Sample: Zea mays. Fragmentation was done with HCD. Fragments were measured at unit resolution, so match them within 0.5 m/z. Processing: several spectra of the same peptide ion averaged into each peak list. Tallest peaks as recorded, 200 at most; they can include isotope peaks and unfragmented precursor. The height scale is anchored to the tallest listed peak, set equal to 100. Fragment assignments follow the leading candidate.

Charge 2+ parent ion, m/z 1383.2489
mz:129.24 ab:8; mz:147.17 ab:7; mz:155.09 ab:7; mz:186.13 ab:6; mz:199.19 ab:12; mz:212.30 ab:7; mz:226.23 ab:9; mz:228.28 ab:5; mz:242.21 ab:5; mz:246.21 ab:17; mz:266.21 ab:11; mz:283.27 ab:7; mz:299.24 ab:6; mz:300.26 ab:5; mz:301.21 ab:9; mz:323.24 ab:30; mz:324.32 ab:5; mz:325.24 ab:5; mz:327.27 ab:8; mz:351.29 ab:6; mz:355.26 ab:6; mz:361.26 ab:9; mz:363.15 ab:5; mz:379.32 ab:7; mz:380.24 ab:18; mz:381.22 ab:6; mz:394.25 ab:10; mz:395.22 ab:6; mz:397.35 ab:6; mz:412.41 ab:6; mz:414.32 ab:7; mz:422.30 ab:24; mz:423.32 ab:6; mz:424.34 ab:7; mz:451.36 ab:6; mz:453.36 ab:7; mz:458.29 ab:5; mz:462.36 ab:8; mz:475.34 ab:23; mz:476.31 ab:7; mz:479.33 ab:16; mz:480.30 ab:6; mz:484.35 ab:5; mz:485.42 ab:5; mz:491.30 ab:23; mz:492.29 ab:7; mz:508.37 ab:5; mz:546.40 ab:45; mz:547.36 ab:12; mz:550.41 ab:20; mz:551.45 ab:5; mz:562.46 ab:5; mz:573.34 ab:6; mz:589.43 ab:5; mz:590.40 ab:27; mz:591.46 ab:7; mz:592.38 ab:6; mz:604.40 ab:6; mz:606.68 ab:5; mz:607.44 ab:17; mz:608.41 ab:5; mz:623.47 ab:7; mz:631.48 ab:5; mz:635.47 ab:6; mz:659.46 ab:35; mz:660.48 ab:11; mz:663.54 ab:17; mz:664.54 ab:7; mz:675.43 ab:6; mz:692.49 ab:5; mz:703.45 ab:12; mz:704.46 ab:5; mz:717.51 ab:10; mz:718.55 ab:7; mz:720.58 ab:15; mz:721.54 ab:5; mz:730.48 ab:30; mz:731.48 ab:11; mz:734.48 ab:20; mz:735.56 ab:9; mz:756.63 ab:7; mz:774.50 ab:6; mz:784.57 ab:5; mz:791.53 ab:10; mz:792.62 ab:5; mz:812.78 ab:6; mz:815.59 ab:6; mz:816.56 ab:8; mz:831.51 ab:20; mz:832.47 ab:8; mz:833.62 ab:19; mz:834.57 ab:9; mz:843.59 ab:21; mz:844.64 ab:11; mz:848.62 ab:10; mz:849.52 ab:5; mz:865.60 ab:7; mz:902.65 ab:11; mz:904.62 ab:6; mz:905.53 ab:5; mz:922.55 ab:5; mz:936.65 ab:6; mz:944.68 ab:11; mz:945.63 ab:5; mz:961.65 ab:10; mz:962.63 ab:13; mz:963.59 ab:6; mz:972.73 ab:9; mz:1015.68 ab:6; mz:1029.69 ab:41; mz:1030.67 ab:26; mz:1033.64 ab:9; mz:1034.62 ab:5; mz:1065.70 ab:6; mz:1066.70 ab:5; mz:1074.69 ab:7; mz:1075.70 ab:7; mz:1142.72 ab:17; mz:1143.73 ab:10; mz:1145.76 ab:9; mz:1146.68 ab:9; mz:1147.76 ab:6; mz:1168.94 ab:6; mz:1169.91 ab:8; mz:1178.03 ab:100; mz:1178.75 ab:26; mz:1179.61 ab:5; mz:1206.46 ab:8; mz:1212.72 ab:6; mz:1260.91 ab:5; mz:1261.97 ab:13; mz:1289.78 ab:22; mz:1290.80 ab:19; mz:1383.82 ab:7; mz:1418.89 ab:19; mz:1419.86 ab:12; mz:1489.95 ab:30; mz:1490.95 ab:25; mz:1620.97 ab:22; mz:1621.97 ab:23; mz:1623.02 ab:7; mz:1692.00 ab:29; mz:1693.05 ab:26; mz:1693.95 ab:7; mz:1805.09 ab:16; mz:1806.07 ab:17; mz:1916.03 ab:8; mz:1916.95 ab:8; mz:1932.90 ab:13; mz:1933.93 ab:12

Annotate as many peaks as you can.
147.17 = y1; 246.21 = y2; 361.26 = y3; 475.34 = y4; 546.40 = y5; 659.46 = y6; 730.48 = y7; 843.59 = y8; 972.73 = y9; 1029.69 = y10; 1142.72 = y11; 1289.78 = y12; 1418.89 = y13; 1489.95 = y14; 1620.97 = y15; 1692.00 = y16; 1805.09 = y17; 1178.03 = y22++; 355.26 = b3; 412.41 = b4; 734.48 = b7; 833.62 = b8; 961.65 = b9; 1074.69 = b10; 1145.76 = b11; 129.24 = y1-H2O; 228.28 = y2-H2O; 458.29 = y4-NH3; 1916.03 = y18-NH3; 394.25 = b4-H2O; 491.30 = b5-H2O; 589.43 = b6-NH3; 717.51 = b7-NH3; 815.59 = b8-H2O; 816.56 = b8-NH3; 944.68 = b9-NH3; 199.19 = a2; 327.27 = a3; 476.31 = y4 iso1; 547.36 = y5 iso1; 660.48 = y6 iso1; 731.48 = y7 iso1; 735.56 = b7 iso1; 834.57 = b8 iso1; 844.64 = y8 iso1; 945.63 = b9-NH3 iso1; 1030.67 = y10 iso1; 1143.73 = y11 iso1; 1290.80 = y12 iso1; 1419.86 = y13 iso1; 1490.95 = y14 iso1; 1621.97 = y15 iso1; 1693.05 = y16 iso1; 1806.07 = y17 iso1; 1916.95 = y18-NH3 iso1

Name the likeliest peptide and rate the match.
LIQGPPQVQLAMAEFLGELALANDVK - 0.99